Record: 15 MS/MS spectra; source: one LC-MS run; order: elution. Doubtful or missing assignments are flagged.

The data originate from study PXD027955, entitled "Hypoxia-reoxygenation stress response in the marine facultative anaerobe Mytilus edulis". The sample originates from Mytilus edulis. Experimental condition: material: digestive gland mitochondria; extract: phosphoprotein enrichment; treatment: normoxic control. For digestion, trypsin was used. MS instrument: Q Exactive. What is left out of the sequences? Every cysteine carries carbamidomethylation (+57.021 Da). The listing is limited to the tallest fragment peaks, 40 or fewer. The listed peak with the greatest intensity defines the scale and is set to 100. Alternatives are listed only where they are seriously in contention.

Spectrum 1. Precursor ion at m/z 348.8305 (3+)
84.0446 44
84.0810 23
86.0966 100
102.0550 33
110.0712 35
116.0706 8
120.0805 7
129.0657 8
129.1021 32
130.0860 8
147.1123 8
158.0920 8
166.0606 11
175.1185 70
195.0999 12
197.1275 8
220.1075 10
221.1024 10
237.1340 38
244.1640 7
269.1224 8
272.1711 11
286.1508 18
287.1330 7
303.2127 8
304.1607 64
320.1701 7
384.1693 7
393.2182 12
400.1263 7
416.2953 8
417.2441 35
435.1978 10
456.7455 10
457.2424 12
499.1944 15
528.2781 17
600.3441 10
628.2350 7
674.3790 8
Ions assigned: 175.12 is y1 +R, 304.16 is y2 +E, 417.24 is y3 +L, 237.13 is b2 +VH, 384.17 is b3 +M[Oxidation], 499.19 is b4 +N[Deamidated], 628.24 is b5 +E, 158.09 is y1-NH3, 286.15 is y2-H2O, 287.13 is y2-NH3, 528.28 is y4-H2O, 320.17 is b3-CH4SO, 435.20 is b4-CH4SO, 400.13 is int HM[Oxidation]N[Deamidated], 84.04 is E-H2O immonium, 86.10 is L/I immonium, 102.06 is E immonium, 110.07 is H immonium
Leading candidate: VHM[Oxidation]N[Deamidated]ELER (99%)
Error: -0.9 ppm
Bond coverage: 6 of 7
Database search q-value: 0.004
Species: Mytilus edulis
Measured neutral mass: 1043.470 Da

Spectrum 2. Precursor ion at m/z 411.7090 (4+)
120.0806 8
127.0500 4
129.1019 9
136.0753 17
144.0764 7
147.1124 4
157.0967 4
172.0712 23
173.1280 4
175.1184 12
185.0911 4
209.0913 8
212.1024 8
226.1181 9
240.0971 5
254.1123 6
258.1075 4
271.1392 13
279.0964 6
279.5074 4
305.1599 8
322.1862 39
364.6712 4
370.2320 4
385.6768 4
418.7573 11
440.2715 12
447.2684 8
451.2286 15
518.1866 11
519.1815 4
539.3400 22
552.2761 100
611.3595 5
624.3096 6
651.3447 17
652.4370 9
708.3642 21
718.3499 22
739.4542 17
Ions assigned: no assignments
Leading candidate: unassigned
Measured neutral mass: 1642.807 Da

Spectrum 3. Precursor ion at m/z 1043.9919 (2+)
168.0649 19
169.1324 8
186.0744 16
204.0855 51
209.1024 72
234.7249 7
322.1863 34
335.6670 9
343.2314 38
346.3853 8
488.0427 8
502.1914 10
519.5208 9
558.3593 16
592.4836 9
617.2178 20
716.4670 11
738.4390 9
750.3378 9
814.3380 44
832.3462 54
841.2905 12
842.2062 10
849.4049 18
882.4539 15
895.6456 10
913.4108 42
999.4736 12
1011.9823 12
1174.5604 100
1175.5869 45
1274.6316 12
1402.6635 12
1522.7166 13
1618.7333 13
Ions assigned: 343.23 is y3 +PVK, 558.36 is y5 +SK, 1174.56 is y10, 1402.66 is y12 +EV, 1618.73 is y14 +SE, 209.10 is b2 +AH, 322.19 is b3 +L, 814.34 is b7, 913.41 is b8 +V, 999.47 is y17-H2O^2+, 750.34 is b7-CH4SO, 849.40 is b8-CH4SO, 1011.98 is precursor-CH4SO^2+, 502.19 is int PADW[Dioxidation], 617.22 is int PADW[Dioxidation]D
Leading candidate: AHLM[Oxidation]SEEVPADW[Dioxidation]DSKPVK (35%)
Measured neutral mass: 2085.969 Da

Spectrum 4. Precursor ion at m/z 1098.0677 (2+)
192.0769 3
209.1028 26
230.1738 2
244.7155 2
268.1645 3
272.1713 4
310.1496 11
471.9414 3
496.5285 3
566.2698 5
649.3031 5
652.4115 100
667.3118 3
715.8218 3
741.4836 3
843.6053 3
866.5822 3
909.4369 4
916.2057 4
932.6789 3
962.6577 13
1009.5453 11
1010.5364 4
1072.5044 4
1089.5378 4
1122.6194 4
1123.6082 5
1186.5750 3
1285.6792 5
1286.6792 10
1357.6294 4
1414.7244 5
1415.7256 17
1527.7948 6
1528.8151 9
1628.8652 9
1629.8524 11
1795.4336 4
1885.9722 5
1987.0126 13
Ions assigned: 272.17 is y2 +PR, 652.41 is y6, 1009.55 is y9 +QND, 1122.62 is y10 +I, 1285.68 is y11 +Y, 1414.72 is y12 +E, 1527.79 is y13 +I, 1628.87 is y14 +T, 209.10 is b2 +AH, 310.15 is b3 +T, 566.27 is b5 +QQ, 667.31 is b6 +T, 909.44 is b8 +IE, 1072.50 is b9 +Y, 649.30 is b6-H2O, 268.16 is int PGI, 1286.68 is y11 isotope, 1415.73 is y12 isotope
Leading candidate: AHTQQTIEYIQNDPGILPR via the M+1 peak (85%); or AHTQQTIEYIQN[Deamidated]DPGILPR (10%)
Bond coverage: 10 of 18
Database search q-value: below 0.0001
Species: Mytilus edulis
Measured neutral mass: 2194.121 Da (M+1 peak)

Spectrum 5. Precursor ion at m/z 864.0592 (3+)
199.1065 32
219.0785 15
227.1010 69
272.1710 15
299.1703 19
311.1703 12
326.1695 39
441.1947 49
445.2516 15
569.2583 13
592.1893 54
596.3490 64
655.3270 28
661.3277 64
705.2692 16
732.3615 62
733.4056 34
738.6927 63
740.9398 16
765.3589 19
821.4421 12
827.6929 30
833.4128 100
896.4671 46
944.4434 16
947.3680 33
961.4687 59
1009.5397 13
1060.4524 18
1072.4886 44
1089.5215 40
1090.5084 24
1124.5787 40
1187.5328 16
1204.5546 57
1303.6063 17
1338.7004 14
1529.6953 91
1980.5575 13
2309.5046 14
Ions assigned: 445.25 is y4, 661.33 is y6 +SE, 732.36 is y7 +A, 833.41 is y8 +T, 961.47 is y9 +Q, 1089.52 is y10 +Q, 1204.55 is y11 +D, 1303.61 is y12 +V, 1529.70 is y14 +PE, 765.36 is y14^2+, 219.08 is b2 +M[Oxidation]A, 592.19 is b5 +EED, 705.27 is b6 +I, 947.37 is b8 +QN, 1060.45 is b9 +L, 944.44 is y9-NH3, 1072.49 is y10-NH3, 1187.53 is y11-NH3, 199.11 is int PE-CO, 227.10 is int PE, 326.17 is int PEV, 441.19 is int PEVD
Leading candidate: M[Oxidation]AEEDIQNLPEVDQQTASENGVR via the M+1 peak (99%)
Bond coverage: 13 of 22
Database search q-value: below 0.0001
Species: Mytilus edulis
Measured neutral mass: 2589.156 Da (M+1 peak)

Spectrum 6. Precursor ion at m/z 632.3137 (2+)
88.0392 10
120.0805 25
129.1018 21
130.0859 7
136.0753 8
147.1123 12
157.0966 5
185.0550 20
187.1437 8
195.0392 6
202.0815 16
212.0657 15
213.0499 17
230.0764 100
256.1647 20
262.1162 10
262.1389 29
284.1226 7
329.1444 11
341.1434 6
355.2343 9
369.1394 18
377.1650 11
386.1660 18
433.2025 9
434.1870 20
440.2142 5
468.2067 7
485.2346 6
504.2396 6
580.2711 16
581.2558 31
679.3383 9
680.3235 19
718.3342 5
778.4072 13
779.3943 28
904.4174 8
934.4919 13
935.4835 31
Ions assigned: 147.11 is y1 +K, 262.14 is y2 +D, 377.17 is y3 +N[Deamidated], 434.19 is y4 +G, 581.26 is y5 +F, 680.32 is y6 +V, 779.39 is y7 +V, 935.48 is y9 +GV, 230.08 is b2 +DN, 329.14 is b3 +V, 386.17 is b4 +G, 485.23 is b5 +V, 129.10 is y1-H2O, 130.09 is y1-NH3, 212.07 is b2-H2O, 213.05 is b2-NH3, 369.14 is b4-NH3, 468.21 is b5-NH3, 88.04 is a1, 202.08 is a2, 157.10 is int VG, 256.16 is int VGV, 355.23 is int VGVV, 120.08 is F immonium
Leading candidate: DNVGVVVFGN[Deamidated]DK (98%)
Error: -1.1 ppm
Bond coverage: 10 of 11
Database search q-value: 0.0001
Measured neutral mass: 1262.613 Da

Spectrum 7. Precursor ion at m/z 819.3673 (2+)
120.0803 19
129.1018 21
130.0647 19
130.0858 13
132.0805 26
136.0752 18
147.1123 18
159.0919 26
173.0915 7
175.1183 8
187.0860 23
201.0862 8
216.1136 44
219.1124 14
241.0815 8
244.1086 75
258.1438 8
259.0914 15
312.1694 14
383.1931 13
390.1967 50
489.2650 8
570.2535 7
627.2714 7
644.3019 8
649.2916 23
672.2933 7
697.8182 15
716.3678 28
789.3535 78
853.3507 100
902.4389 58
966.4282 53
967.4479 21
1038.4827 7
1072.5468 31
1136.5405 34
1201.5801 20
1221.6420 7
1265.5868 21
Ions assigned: no assignments
Leading candidate: no peptide assigned
Measured neutral mass: 1636.720 Da

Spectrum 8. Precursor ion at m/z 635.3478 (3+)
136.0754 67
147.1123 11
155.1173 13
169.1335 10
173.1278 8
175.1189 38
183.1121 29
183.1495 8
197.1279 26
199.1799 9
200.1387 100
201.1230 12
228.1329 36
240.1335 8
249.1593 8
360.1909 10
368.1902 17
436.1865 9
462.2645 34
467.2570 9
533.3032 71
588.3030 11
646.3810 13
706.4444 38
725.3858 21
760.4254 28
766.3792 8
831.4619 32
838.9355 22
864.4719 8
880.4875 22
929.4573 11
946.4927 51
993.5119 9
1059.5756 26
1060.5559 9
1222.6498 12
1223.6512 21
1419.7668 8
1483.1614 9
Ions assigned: 175.12 is y1 +R, 462.26 is y4 +STV, 533.30 is y5 +A, 646.38 is y6 +L, 760.43 is y7 +N, 831.46 is y8 +A, 946.49 is y9 +D, 1059.58 is y10 +L, 1222.65 is y11 +Y, 228.13 is b2 +NL, 929.46 is y9-NH3, 368.19 is b4-H2O, 467.26 is b5-H2O, 200.14 is a2, 169.13 is int VP-CO, 173.13 is int TV-CO, 183.11 is int TV-H2O, 197.13 is int VP, 201.12 is int TV, 360.19 is int PVY, 588.30 is int PVYLD, 136.08 is Y immonium, 1223.65 is y11 isotope
Leading candidate: NLGTVPVYLDANLASTVR via the M+1 peak (99%)
Bond coverage: 10 of 17
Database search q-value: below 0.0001
Species: Mytilus edulis
Measured neutral mass: 1903.022 Da (M+1 peak)

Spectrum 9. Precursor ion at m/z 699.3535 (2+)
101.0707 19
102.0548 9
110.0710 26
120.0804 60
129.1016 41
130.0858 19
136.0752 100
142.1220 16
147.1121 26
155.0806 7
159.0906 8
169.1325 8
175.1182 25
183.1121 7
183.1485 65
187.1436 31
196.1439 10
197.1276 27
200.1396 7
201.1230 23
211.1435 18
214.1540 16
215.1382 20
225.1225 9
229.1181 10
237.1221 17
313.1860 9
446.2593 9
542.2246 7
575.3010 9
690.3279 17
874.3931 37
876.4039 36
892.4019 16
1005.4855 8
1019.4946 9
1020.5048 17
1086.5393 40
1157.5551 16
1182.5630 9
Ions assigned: 147.11 is y1 +K, 1019.49 is y9, 1182.56 is y10 +Y, 215.14 is b2 +LT, 129.10 is y1-H2O, 130.09 is y1-NH3, 200.14 is y2-H2O, 201.12 is y2-NH3, 197.13 is b2-H2O, 187.14 is a2, 136.08 is Y immonium, 1020.50 is y9 isotope
Leading candidate: LTYDMDVDILAK via the M+1 peak (70%)
Measured neutral mass: 1396.692 Da (M+1 peak)

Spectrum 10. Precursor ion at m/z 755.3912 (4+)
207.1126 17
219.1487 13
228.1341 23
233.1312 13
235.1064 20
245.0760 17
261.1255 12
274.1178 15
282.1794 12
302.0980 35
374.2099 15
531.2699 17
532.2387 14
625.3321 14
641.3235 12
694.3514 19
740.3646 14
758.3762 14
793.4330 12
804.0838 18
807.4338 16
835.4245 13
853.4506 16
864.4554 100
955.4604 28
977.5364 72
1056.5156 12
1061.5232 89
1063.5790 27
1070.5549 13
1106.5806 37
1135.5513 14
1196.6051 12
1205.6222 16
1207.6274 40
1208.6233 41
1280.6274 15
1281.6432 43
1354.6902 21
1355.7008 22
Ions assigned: 625.33 is y5, 740.36 is y6 +D, 853.45 is y7 +L, 1063.58 is y9 +PL, 1196.61 is y21-NH3^2+, 1354.69 is y24-H2O^2+, 274.12 is b3-H2O
Leading candidate: GFSFVAPALLDDNHEVKNPLLDNHNLK via the M+1 peak (20%); or GFSFVAPALLDDN[Deamidated]HEVKNPLLDNHNLK (20%); or GFSFVAPALLDDNHEVKN[Deamidated]PLLDNHNLK (15%)
Measured neutral mass: 3017.536 Da (M+1 peak)

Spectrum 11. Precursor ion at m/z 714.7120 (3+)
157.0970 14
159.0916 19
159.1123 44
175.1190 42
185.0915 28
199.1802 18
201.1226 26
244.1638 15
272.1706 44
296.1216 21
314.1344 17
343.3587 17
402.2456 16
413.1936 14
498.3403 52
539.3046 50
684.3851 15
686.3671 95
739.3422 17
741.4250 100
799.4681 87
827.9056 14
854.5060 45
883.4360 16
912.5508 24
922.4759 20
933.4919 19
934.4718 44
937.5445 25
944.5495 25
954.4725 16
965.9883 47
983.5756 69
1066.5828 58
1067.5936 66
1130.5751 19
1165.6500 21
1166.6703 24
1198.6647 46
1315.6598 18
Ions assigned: 175.12 is y1 +R, 402.25 is y3 +QV, 539.30 is y4 +H, 686.37 is y5 +F, 799.47 is y6 +I, 912.55 is y7 +L, 983.58 is y8 +A, 1198.66 is y10 +SQ, 934.47 is b17^2+, 159.11 is a2, 296.12 is int PSE-H2O, 314.13 is int PSE, 413.19 is int FHQ, 159.09 is W immonium
Leading candidate: SVPSEWGSISQALIFHQVR via the M+1 peak (99%)
Bond coverage: 9 of 18
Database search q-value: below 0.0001
Species: Mytilus edulis
Measured neutral mass: 2141.114 Da (M+1 peak)

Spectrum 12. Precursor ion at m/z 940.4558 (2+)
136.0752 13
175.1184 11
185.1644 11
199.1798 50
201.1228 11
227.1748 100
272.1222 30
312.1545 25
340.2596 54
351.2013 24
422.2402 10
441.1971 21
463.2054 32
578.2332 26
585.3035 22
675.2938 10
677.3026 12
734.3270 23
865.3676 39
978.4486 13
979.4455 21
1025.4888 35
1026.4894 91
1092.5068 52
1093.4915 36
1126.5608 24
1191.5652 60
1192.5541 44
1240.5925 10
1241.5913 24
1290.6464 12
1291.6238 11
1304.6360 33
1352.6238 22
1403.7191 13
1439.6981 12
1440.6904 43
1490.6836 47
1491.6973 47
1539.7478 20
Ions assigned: 175.12 is y1 +R, 463.21 is y3 +CQ, 578.23 is y4 +D, 677.30 is y5 +V, 734.33 is y6 +G, 865.37 is y7 +M, 978.45 is y8 +L, 1092.51 is y9 +N, 1191.57 is y10 +V, 1304.64 is y11 +I, 1490.68 is y13 +GE, 272.12 is b3-H2O, 979.45 is y8 isotope, 1491.70 is y13 isotope
Leading candidate: TSTVGEIVNLMGVDCQR via the M+1 peak (99%)
Bond coverage: 11 of 16
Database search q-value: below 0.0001
Measured neutral mass: 1878.897 Da (M+1 peak)

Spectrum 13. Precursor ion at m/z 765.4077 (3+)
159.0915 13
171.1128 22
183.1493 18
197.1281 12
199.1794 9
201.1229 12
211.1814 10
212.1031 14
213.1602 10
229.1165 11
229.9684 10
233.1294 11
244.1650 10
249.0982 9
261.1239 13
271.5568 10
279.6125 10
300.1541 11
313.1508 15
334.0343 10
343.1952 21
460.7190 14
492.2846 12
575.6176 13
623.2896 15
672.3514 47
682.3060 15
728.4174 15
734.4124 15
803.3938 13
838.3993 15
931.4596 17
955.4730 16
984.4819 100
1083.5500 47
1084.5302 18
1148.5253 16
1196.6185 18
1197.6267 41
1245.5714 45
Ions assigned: 672.35 is y6, 984.48 is y9 +PNT, 171.11 is b2 +GI, 300.15 is b3 +E, 955.47 is b8, 1083.55 is b9 +Q, 1196.62 is b10 +L, 201.12 is y2-NH3, 313.15 is int PNT, 1197.63 is b10 isotope
Leading candidate: GIEYLIEHQLLPNTPEEVAK via the M+1 peak (85%)
Bond coverage: 7 of 19
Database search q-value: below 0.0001
Species: Mytilus edulis
Measured neutral mass: 2293.201 Da (M+1 peak)

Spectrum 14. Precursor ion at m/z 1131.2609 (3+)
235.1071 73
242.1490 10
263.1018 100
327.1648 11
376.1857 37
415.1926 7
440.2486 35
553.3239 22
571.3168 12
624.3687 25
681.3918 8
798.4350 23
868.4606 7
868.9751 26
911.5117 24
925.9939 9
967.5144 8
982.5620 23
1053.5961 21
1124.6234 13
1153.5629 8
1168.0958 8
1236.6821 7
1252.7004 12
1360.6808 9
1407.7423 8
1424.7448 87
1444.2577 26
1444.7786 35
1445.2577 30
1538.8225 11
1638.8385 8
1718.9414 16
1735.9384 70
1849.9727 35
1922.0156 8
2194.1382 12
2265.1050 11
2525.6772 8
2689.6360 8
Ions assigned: 571.32 is y5, 798.44 is y7 +NL, 911.51 is y8 +L, 982.56 is y9 +A, 1053.60 is y10 +A, 1124.62 is y11 +A, 1252.70 is y12 +Q, 1424.74 is y14 +GD, 1735.94 is y17 +PTI, 868.46 is y17^2+, 1849.97 is y18 +N, 1168.10 is y24^2+, 1444.26 is y30^2+, 263.10 is b2 +DF, 376.19 is b3 +I, 235.11 is a2, 242.15 is int IQ, 327.16 is int PASA, 440.25 is int PASAL
Leading candidate: DFIQPASALIAASNAANPTIGDQAAALNLSHTVK via the M+1 peak (85%)
Bond coverage: 14 of 33
Species: Mytilus edulis
Measured neutral mass: 3390.761 Da (M+1 peak)

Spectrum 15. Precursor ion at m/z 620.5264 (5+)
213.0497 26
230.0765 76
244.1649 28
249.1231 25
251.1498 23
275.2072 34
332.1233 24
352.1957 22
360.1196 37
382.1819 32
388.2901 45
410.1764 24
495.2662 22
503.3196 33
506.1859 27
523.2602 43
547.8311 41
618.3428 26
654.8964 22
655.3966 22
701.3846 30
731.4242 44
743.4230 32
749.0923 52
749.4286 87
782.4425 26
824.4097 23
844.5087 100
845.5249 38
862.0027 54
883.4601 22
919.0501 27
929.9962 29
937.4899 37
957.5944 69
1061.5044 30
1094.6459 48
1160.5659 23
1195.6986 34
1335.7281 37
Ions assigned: 275.21 is y2 +KK, 388.29 is y3 +L, 503.32 is y4 +D, 618.34 is y5 +D, 731.42 is y6 +L, 844.51 is y7 +L, 957.59 is y8 +L, 1094.65 is y9 +H, 547.83 is y9^2+, 1195.70 is y10 +T, 654.90 is y11^2+ +L, 862.00 is y15^2+, 749.09 is y20^3+, 230.08 is b2 +DN, 506.19 is b4 +FE, 213.05 is b2-NH3, 360.12 is b3-NH3, 251.15 is int HL, 352.20 is int LTH, 410.18 is int GTNH, 655.40 is y11^2+ isotope, 749.43 is y20^3+ isotope
Leading candidate: DNFEM[Oxidation]TVGTNHLGPFLLTHLLLDDLKK via the M+1 peak (90%); or DNFEM[Oxidation]TVGTN[Deamidated]HLGPFLLTHLLLDDLKK (5%)
Bond coverage: 14 of 26
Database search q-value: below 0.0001
Species: Mytilus edulis
Measured neutral mass: 3097.596 Da (M+1 peak)